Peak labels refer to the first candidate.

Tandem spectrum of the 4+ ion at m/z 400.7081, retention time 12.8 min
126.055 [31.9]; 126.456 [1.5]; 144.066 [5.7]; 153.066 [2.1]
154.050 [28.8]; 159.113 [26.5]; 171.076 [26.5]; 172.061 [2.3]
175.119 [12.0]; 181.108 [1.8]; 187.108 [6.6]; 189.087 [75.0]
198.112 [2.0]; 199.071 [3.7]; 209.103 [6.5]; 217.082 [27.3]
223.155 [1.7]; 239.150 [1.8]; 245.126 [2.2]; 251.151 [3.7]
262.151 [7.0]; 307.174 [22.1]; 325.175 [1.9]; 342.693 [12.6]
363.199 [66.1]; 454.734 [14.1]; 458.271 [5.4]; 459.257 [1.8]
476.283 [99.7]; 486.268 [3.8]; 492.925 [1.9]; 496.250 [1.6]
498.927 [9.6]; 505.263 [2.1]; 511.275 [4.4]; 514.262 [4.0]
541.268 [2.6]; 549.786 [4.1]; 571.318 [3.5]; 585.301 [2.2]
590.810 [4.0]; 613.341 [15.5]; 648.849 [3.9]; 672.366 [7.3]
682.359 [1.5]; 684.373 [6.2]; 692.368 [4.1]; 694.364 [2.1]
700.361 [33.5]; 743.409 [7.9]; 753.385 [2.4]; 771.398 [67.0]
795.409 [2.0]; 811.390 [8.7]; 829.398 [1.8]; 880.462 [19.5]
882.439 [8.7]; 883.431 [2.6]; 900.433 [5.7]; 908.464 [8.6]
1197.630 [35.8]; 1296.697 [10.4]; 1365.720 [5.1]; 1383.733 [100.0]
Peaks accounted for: 175.119 y(1) +R; 262.151 y(2) +S; 363.199 y(3) +T; 476.283 y(4) +L; 613.341 y(5) +H; 307.174 y(5) 2+; 684.373 y(6) +A; 342.693 y(6) 2+; 549.786 y(9) 2+ +REE; 1197.630 y(10) +V; 1296.697 y(11) +V; 648.849 y(11) 2+; 1383.733 y(12) +S; 692.368 y(12) 2+; 217.082 b(2) +SE; 245.126 y(2)-NH3; 458.271 y(4)-H2O; 459.257 y(4)-NH3; 795.409 y(7)-H2O; 541.268 y(9)-NH3 2+; 590.810 y(10)-NH3 2+; 1365.720 y(12)-H2O; 199.071 b(2)-H2O; 189.087 a(2); 159.113 SV-CO internal; 181.108 AH-CO internal; 187.108 SV internal; 209.103 AH internal; 223.155 HL-CO internal; 251.151 HL internal; 514.262 VREE internal
Candidate peptides:
- SESVVREEAHLTSR	secure
PTMs: none
Molecular formula: C65H110N22O25
Precursor mass error: +1.3 ppm
Intensity explained: 64%
From protein: Large ribosomal subunit protein uL22 (SMACR_02562, A0A8S8ZDH9)
Location: 160-173
Species: Sordaria macrospora

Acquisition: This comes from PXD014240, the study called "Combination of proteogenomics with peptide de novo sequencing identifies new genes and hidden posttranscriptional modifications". The sample originates from Sordaria macrospora. Sample details: strain: R19027 (wild type); genotype: wild type; genome: PRJNA391581; material: mycelium; time: 7 days; medium: BMM liquid medium; method: trypsin digestion, pH 8. The proteins underwent trypsin digestion.